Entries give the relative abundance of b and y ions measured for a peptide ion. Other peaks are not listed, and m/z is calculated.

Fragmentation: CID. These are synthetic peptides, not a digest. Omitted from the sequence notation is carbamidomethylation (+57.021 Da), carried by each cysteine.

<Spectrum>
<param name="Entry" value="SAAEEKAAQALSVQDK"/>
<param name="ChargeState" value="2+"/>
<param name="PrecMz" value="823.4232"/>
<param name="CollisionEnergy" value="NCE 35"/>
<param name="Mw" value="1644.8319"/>
<m_z>230.114 262.140 359.156 390.198 479.235 480.261 488.199 489.267 515.780 535.777 576.299 579.828 616.294 628.828 644.349 687.331 689.383 692.857 708.870 750.370 758.368 760.420 779.907 886.427 888.479 957.464 959.516 1030.553 1070.548 1157.580 1158.648 1256.648 1287.690 1384.707 1416.733 1487.770 1499.734</m_z>
<i>2 55 40 120 7 10 120 168 4 12 647 82 93 15 193 340 289 37 62 23 244 488 39 190 277 149 750 999 397 108 372 168 135 97 27 9 148</i>
<ann>"b3" "y2" "b4" "y3" "b10(2+)" "y9(2+)" "b5" "y4" "y10(2+)" "b11(2+)" "y5" "y11(2+)" "b6" "b13(2+)" "y12(2+)" "b7" "y6" "b14(2+)" "y13(2+)" "b15(2+)" "b8" "y7" "y15(2+)" "b9" "y8" "b10" "y9" "y10" "b11" "b12" "y11" "b13" "y12" "b14" "y13" "y14" "b15"</ann>
</Spectrum>

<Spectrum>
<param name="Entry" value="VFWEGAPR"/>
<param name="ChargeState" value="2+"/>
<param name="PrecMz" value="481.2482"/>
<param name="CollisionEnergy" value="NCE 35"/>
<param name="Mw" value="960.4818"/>
<m_z>175.119 247.144 265.140 272.172 343.209 358.180 400.230 431.714 433.223 529.273 562.266 619.287 690.325 715.352 787.377 862.421</m_z>
<i>19 310 1 136 64 465 476 77 132 223 263 42 116 999 13 31</i>
<ann>"y1" "b2" "y5(2+)" "y2" "y3" "y6(2+)" "y4" "y7(2+)" "b3" "y5" "b4" "b5" "b6" "y6" "b7" "y7"</ann>
</Spectrum>

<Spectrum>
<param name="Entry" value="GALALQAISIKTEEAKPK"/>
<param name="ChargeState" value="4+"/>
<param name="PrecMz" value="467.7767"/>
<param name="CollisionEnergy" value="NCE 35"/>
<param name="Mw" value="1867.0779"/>
<m_z>147.113 148.437 222.152 234.466 242.150 244.166 268.148 313.187 348.541 351.195 377.552 401.719 415.247 426.271 438.926 443.298 481.612 522.308 542.314 542.986 554.330 565.824 572.340 574.665 580.680 584.358 604.359 622.366 625.367 648.880 657.885 701.383 713.401 721.914 738.451 778.456 802.430 825.483 938.567 1296.752</m_z>
<i>2 1 8 1 123 6 15 101 6 3 126 10 49 54 42 16 98 27 11 872 19 140 14 14 999 11 8 51 27 7 101 2 11 37 24 18 3 2 1 1</i>
<ann>"y1" "y4(3+)" "y4(2+)" "y6(3+)" "b3" "y2" "y7(3+)" "b4" "y9(3+)" "y6(2+)" "y10(3+)" "y7(2+)" "y11(3+)" "b5" "y12(3+)" "y4" "y13(3+)" "y9(2+)" "b16(3+)" "y15(3+)" "b6" "y10(2+)" "y5" "b17(3+)" "y16(3+)" "b12(2+)" "y17(3+)" "y11(2+)" "b7" "b13(2+)" "y12(2+)" "y6" "b14(2+)" "y13(2+)" "b8" "y14(2+)" "y7" "b9" "b10" "b13"</ann>
</Spectrum>

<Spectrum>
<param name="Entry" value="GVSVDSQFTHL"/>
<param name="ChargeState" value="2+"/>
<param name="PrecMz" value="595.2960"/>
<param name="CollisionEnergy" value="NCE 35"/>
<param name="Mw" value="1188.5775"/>
<m_z>244.129 269.161 343.198 370.208 424.201 458.225 473.735 517.251 517.277 529.749 545.257 566.785 645.336 673.315 732.367 820.384 847.394 921.431 946.463 1033.495 1058.490</m_z>
<i>66 104 61 105 13 113 14 642 642 999 63 33 80 96 223 68 709 109 138 292 19</i>
<ann>"b3" "y2" "b4" "y3" "y7(2+)" "b5" "y8(2+)" "y9(2+)" "y4" "b10(2+)" "b6" "y10(2+)" "y5" "b7" "y6" "b8" "y7" "b9" "y8" "y9" "b10"</ann>
</Spectrum>

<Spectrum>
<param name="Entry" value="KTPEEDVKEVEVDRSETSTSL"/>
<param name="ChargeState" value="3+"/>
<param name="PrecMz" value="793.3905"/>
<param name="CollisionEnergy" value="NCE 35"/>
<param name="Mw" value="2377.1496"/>
<m_z>228.626 230.150 293.148 320.182 327.203 400.195 407.214 456.245 498.236 508.261 528.764 578.298 585.288 612.291 637.304 642.820 692.354 700.315 724.336 726.347 749.867 799.383 827.918 839.928 871.434 880.437 897.442 927.478 935.955 961.963 986.479 995.464 1026.484 1029.995 1056.521 1075.011 1080.519 1094.532 1124.035 1125.535 1155.589 1223.575 1284.632 1322.643 1383.700 1451.686 1498.727 1579.781 1678.849</m_z>
<i>1 9 4 23 6 2 26 19 8 33 28 47 25 18 29 78 79 188 28 3 353 45 65 284 39 80 27 71 275 56 190 102 30 226 46 999 435 76 147 233 8 57 11 24 2 18 5 4 2</i>
<ann>"b4(2+)" "b2" "b5(2+)" "y3" "b3" "b7(2+)" "y4" "b4" "y9(2+)" "y5" "b9(2+)" "b10(2+)" "b5" "y11(2+)" "y6" "b11(2+)" "b12(2+)" "b6" "y7" "y13(2+)" "b13(2+)" "b7" "b14(2+)" "y15(2+)" "b15(2+)" "y8" "y16(2+)" "b8" "b16(2+)" "y17(2+)" "b17(2+)" "y9" "y18(2+)" "b18(2+)" "b9" "y19(2+)" "b19(2+)" "y10" "b20(2+)" "y20(2+)" "b10" "y11" "b11" "y12" "b12" "y13" "b13" "y14" "y15"</ann>
</Spectrum>

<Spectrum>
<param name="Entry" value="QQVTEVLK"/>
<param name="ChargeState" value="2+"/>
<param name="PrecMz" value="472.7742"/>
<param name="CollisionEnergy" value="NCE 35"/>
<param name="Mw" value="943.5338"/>
<m_z>147.113 244.658 257.124 260.197 295.181 344.716 356.193 359.265 408.745 457.241 488.308 586.283 589.356 685.352 688.424 798.436 816.483</m_z>
<i>75 1 37 126 2 32 15 270 5 2 347 6 999 4 436 13 6</i>
<ann>"y1" "y4(2+)" "b2" "y2" "y5(2+)" "y6(2+)" "b3" "y3" "y7(2+)" "b4" "y4" "b5" "y5" "b6" "y6" "b7" "y7"</ann>
</Spectrum>

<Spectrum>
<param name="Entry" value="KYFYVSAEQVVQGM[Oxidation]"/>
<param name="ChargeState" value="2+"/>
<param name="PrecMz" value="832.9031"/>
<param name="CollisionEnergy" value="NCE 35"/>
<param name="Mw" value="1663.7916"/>
<m_z>292.166 351.133 430.221 439.234 450.202 549.270 602.297 608.306 677.329 701.366 721.869 750.380 788.398 806.371 859.435 877.408 964.440 988.477 1063.509 1116.536 1215.604 1226.572 1314.673 1373.641 1442.731 1499.753 1536.704</m_z>
<i>20 255 13 95 268 114 170 47 258 999 108 295 277 264 222 118 808 340 174 251 647 193 944 63 492 129 4</i>
<ann>"b2" "y3" "b7(2+)" "b3" "y4" "y5" "b4" "b10(2+)" "y6" "b5" "b12(2+)" "b13(2+)" "b6" "y7" "b7" "y8" "y9" "b8" "y10" "b9" "b10" "y11" "b11" "y12" "b12" "b13" "y13"</ann>
</Spectrum>

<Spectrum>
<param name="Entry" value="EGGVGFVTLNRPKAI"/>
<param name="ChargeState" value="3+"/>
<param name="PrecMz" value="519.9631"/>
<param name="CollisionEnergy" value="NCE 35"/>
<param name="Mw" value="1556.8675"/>
<m_z>166.121 187.071 203.139 214.647 244.093 292.698 343.161 349.719 400.183 406.261 428.287 456.785 547.251 584.388 646.320 657.898 678.375 686.409 698.431 713.894 714.920 747.367 811.515 860.451 912.562 974.494 1011.631 1158.699 1215.721</m_z>
<i>1 3 7 4 3 17 18 106 6 169 51 999 3 12 1 40 13 52 10 63 34 1 5 1 5 1 1 1 3</i>
<ann>"y3(2+)" "b2" "y2" "y4(2+)" "b3" "y5(2+)" "b4" "y6(2+)" "b5" "y7(2+)" "y4" "y8(2+)" "b6" "y5" "b7" "y12(2+)" "b13(2+)" "y13(2+)" "y6" "b14(2+)" "y14(2+)" "b8" "y7" "b9" "y8" "b10" "y9" "y10" "y11"</ann>
</Spectrum>

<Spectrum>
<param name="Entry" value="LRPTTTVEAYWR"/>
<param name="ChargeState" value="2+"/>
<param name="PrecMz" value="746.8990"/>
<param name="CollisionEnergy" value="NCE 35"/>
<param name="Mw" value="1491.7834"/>
<m_z>270.192 361.198 367.245 385.232 412.208 449.753 468.293 485.272 513.256 524.262 566.803 569.341 595.299 612.306 659.843 670.388 690.357 769.457 823.410 898.499 924.457 969.536 1025.505 1126.553 1132.600 1223.605 1318.679</m_z>
<i>133 18 5 10 3 18 14 17 12 32 8 12 378 63 28 19 72 35 63 341 86 117 108 36 189 999 116</i>
<ann>"b2" "y2" "b3" "b7(2+)" "y6(2+)" "b8(2+)" "b4" "b9(2+)" "y8(2+)" "y3" "b10(2+)" "b5" "y4" "y10(2+)" "b11(2+)" "b6" "y11(2+)" "b7" "y6" "b8" "y7" "b9" "y8" "y9" "b10" "y10" "b11"</ann>
</Spectrum>

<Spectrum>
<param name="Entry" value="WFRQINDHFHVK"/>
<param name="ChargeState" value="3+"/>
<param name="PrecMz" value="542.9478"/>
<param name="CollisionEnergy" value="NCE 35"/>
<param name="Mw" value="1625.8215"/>
<m_z>246.181 265.658 309.661 334.155 334.187 366.203 383.240 391.701 423.224 448.722 480.738 490.256 505.264 530.309 549.267 569.294 618.315 622.802 647.344 667.367 691.331 720.878 731.399 740.865 782.394 845.442 896.437 960.469 1009.521 1097.528 1244.596</m_z>
<i>83 5 8 170 170 16 55 28 9 76 46 49 38 172 36 18 33 98 119 94 928 283 110 999 67 24 61 183 2 19 51</i>
<ann>"y2" "y4(2+)" "b4(2+)" "b2" "y5(2+)" "b5(2+)" "y3" "y6(2+)" "b6(2+)" "y7(2+)" "b7(2+)" "b3" "y8(2+)" "y4" "b8(2+)" "y9(2+)" "b4" "b9(2+)" "y10(2+)" "y5" "b10(2+)" "y11(2+)" "b5" "b11(2+)" "y6" "b6" "y7" "b7" "y8" "b8" "b9"</ann>
</Spectrum>

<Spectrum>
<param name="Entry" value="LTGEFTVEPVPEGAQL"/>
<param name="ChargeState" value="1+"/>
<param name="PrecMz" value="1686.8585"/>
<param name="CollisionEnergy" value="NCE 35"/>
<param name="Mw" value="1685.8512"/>
<m_z>517.262 548.271 614.314 649.319 713.383 748.388 810.436 877.430 939.478 974.483 1038.547 1073.551 1139.594 1170.604 1286.663 1299.647 1356.668 1415.705 1427.705 1472.727 1555.764 1573.774</m_z>
<i>4 9 911 8 29 41 999 85 942 61 95 921 142 19 114 221 69 22 339 208 450 12</i>
<ann>"y5" "b5" "y6" "b6" "y7" "b7" "y8" "b8" "y9" "b9" "y10" "b10" "y11" "b11" "y12" "b12" "b13" "y13" "b14" "y14" "b15" "y15"</ann>
</Spectrum>